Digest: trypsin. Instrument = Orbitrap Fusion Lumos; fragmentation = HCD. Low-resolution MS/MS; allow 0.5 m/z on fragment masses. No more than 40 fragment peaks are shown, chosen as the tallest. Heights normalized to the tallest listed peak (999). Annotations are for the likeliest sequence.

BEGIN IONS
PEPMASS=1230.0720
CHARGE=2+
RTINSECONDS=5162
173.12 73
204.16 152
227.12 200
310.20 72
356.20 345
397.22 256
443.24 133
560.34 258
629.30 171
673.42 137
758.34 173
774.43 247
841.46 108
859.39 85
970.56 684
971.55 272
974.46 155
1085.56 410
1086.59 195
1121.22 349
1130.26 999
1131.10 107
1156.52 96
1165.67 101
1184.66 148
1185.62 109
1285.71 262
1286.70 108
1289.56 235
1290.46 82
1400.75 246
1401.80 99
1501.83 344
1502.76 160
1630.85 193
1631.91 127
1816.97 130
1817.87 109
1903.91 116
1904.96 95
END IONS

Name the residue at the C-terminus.
K, lysine.

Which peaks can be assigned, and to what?
- a(2), 173.12
- y(2), 310.20
- y(3), 397.22
- y(4), 560.34
- y(5), 673.42
- y(6), 774.43
- y(8), 970.56
- y(8) isotope, 971.55
- y(9), 1085.56
- y(9) isotope, 1086.59
- y(20)-H2O 2+, 1121.22
- y(20) 2+, 1130.26
- b(11)-H2O, 1156.52
- y(10), 1184.66
- y(10) isotope, 1185.62
- y(11), 1285.71
- y(11) isotope, 1286.70
- y(12), 1400.75
- y(12) isotope, 1401.80
- y(13), 1501.83
- y(13) isotope, 1502.76
- y(14), 1630.85
- y(14) isotope, 1631.91
- y(16), 1816.97
- y(16) isotope, 1817.87
- y(17), 1903.91
- y(17) isotope, 1904.96

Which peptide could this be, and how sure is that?
SLPEESGEETDTVDPVTLYSYK
Conf.: almost certain
Lower-ranked matches: n/a

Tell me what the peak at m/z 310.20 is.
The peak at m/z 310.20 is the ion y(2), which here means the last 2 residues (YK), charge 1+.

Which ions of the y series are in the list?
y2, y3, y4, y5, y6, y8, y9, y10, y11, y12, y13, y14, y16, y17 and y20.